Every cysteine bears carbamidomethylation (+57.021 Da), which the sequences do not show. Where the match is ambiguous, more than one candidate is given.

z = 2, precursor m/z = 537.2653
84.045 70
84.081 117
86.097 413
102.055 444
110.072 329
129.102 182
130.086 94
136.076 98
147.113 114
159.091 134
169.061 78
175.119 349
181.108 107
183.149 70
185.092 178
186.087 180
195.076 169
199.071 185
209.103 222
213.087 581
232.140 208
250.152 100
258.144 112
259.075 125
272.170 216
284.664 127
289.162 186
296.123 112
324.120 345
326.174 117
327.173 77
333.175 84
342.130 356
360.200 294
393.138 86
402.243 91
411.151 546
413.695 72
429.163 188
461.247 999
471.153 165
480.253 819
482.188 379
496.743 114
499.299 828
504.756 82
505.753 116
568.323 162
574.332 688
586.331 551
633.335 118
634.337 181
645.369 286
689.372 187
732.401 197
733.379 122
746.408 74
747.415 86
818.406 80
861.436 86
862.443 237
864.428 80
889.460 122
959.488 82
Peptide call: (-17.03)-QTESALTQGR
Match confidence: very strong, 99%
Calculated monoisotopic mass: 1072.5149 Da
Share of listed intensity explained: 48%
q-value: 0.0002
From protein: Enoyl-CoA delta isomerase 1, mitochondrial (PSYICH_LOCUS3937, A0A9P0CJ71)
Residues: 177-186
Organism: Psylliodes chrysocephalus
Precursor neutral mass: 1072.516 Da
Fragment ions: 84.045 (a1); 86.097 (L/I immonium); 102.055 (E immonium); 175.119 (y1); 185.092 (a2); 186.087 (QG internal); 195.076 (b2-H2O); 213.087 (b2); 232.140 (y2); 324.120 (b3-H2O); 342.130 (b3); 360.200 (y3); 411.151 (b4-H2O); 429.163 (b4); 461.247 (y4); 482.188 (b5-H2O); 574.332 (y5); 645.369 (y6); 732.401 (y7); 861.436 (y8)

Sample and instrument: The sample was sourced from Psylliodes chrysocephalus. Recorded for this sample: material: whole body, adult females (pool of 4). Protein digestion was performed with trypsin. Instrument and fragmentation method: Q Exactive, HCD.